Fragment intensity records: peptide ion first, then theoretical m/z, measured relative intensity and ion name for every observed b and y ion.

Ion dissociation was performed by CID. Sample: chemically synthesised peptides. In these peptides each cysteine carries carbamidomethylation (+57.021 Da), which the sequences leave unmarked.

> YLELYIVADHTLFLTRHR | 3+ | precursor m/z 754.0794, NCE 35
277.155	70	b2
312.178	10	y2
406.197	90	b3
415.243	10	y6²⁺
468.279	10	y3
471.785	50	y7²⁺
519.281	70	b4
522.309	30	y8²⁺
569.327	40	y4
590.839	90	y9²⁺
609.314	20	b10²⁺
648.352	110	y10²⁺
659.838	50	b11²⁺
682.345	110	b5
683.871	220	y11²⁺
716.380	80	b12²⁺
733.405	509	y12²⁺
789.914	639	b13²⁺
795.429	50	b6
829.479	30	y6
846.456	30	b14²⁺
871.478	999	y14²⁺
894.497	60	b7
896.980	20	b15²⁺
928.021	509	y15²⁺
942.563	40	y7
965.534	20	b8
975.030	30	b16²⁺
992.542	889	y16²⁺
1043.611	70	y8
1049.084	90	y17²⁺
1080.561	30	b9

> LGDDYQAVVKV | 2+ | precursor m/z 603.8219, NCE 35
246.181	350	y2
258.181	50	y5²⁺
286.140	60	b3
345.250	220	y3
401.167	120	b4
403.742	20	y7²⁺
444.318	150	y4
461.256	10	y8²⁺
515.355	180	y5
518.769	50	y9²⁺
545.282	769	b10²⁺
547.280	170	y10²⁺
564.230	170	b5
643.414	130	y6
692.289	140	b6
763.326	150	b7
806.477	210	y7
862.394	350	b8
921.504	110	y8
961.463	999	b9
1036.531	140	y9
1089.557	40	b10
1093.552	110	y10

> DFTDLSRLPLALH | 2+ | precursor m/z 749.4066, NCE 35
263.103	20	b2
269.161	100	y2
340.198	60	y3
364.150	10	b3
453.282	20	y4
479.177	30	b4
510.322	120	y9²⁺
523.269	40	b9²⁺
550.335	270	y5
567.835	30	y10²⁺
579.811	40	b10²⁺
592.261	30	b5
615.330	180	b11²⁺
618.359	100	y11²⁺
663.419	90	y6
671.872	70	b12²⁺
679.293	10	b6
691.893	370	y12²⁺
819.520	60	y7
835.394	150	b7
906.552	150	y8
948.479	420	b8
1019.636	50	y9
1045.531	20	b9
1134.663	40	y10
1158.615	170	b10
1229.652	380	b11
1235.711	30	y11
1342.737	999	b12

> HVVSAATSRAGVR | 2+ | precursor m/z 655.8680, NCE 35
237.135	999	b2
331.209	42	y3
336.203	574	b3
377.198	64	b8²⁺
402.246	298	y4
423.235	64	b4
488.270	213	y10²⁺
494.272	170	b5
519.278	106	b11²⁺
537.804	595	y11²⁺
558.347	21	y5
565.309	191	b6
568.812	149	b12²⁺
587.339	85	y12²⁺
645.379	128	y6
666.357	42	b7
746.427	128	y7
753.389	42	b8
817.464	170	y8
888.501	128	y9
909.490	213	b9
975.533	340	y10
980.527	42	b10
1037.549	42	b11
1074.601	213	y11
1136.617	553	b12

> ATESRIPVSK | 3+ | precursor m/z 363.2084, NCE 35
147.113	21	y1
173.092	104	b2
215.637	62	y4²⁺
329.680	62	b6²⁺
350.229	21	y6²⁺
393.745	125	y7²⁺
427.740	42	b8²⁺
430.266	125	y4
458.267	999	y8²⁺
471.256	83	b9²⁺
508.790	187	y9²⁺

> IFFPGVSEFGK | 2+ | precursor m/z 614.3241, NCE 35
261.160	330	b2
351.203	10	y3
408.228	250	b3
410.714	50	y8²⁺
484.248	599	y9²⁺
505.281	10	b4
557.782	10	y10²⁺
567.277	50	y5
661.371	40	b6
723.367	40	y7
820.420	999	y8
877.445	10	b8
967.488	589	y9
1024.514	10	b9
1114.557	20	y10

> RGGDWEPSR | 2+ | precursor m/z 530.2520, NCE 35
175.119	60	y1
271.151	10	b3
359.204	539	y3
386.178	909	b4
488.246	20	y4
572.258	50	b5
674.326	999	y5
701.300	739	b6
846.374	20	y7
885.385	90	b8
903.396	100	y8

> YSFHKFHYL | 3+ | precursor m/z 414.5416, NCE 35
132.102	30	y1
251.103	90	b2
268.119	30	b4²⁺
295.165	130	y2
332.166	10	b5²⁺
354.197	100	y5²⁺
405.700	60	b6²⁺
422.727	90	y6²⁺
432.224	20	y3
474.230	320	b7²⁺
496.261	500	y7²⁺
535.230	50	b4
539.777	999	y8²⁺
555.761	190	b8²⁺
579.293	50	y4
707.388	50	y5

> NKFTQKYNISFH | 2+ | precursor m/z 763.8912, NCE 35
243.145	30	b2
303.145	140	y2
374.211	10	b6²⁺
390.177	400	y3
390.687	80	y6²⁺
454.735	20	y7²⁺
491.261	60	b4
503.261	90	y4
512.764	60	b8²⁺
518.764	50	y8²⁺
569.288	40	y9²⁺
612.822	40	b10²⁺
617.304	210	y5
619.320	130	b5
642.822	290	y10²⁺
686.356	80	b11²⁺
706.870	220	y11²⁺
747.415	440	b6
780.367	200	y6
908.462	270	y7
910.478	170	b7
1024.521	110	b8
1036.521	110	y8
1137.569	999	y9
1224.637	170	b10
1284.637	440	y10
1371.706	729	b11

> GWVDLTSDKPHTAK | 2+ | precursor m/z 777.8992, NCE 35
244.108	193	b2
319.198	123	y3
343.176	53	b3
398.719	18	y7²⁺
442.235	35	y8²⁺
456.257	105	y4
458.203	210	b4
492.759	53	y9²⁺
549.301	193	y10²⁺
550.275	140	b10²⁺
553.309	719	y5
571.287	263	b5
606.815	368	y11²⁺
618.804	105	b11²⁺
656.349	526	y12²⁺
669.328	245	b12²⁺
672.335	245	b6
681.404	876	y6
704.846	280	b13²⁺
749.388	35	y13²⁺
759.367	280	b7
796.431	175	y7
874.394	333	b8
883.463	631	y8
984.511	999	y9
1002.489	140	b9
1097.595	280	y10
1099.542	88	b10
1212.622	368	y11
1236.601	158	b11
1311.690	70	y12
1337.648	105	b12
1408.686	35	b13

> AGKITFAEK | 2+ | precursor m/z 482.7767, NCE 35
147.113	50	y1
257.161	160	b3
276.155	50	y2
347.193	100	y3
370.245	569	b4
409.724	90	b8²⁺
418.747	659	y7²⁺
447.258	579	y8²⁺
471.293	130	b5
494.261	160	y4
595.309	999	y5
618.361	70	b6
689.398	80	b7
708.393	999	y6
818.441	200	b8
836.488	80	y7
893.509	20	y8

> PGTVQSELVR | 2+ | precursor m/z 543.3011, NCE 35
155.081	21	b2
175.119	72	y1
256.129	144	b3
274.187	62	y2
355.198	103	b4
366.206	31	y6²⁺
387.271	144	y3
415.740	21	y7²⁺
466.264	31	y8²⁺
483.256	103	b5
516.314	124	y4
570.288	10	b6
603.346	659	y5
699.331	41	b7
731.405	999	y6
812.415	51	b8
830.473	309	y7
911.483	72	b9
931.521	206	y8
988.542	247	y9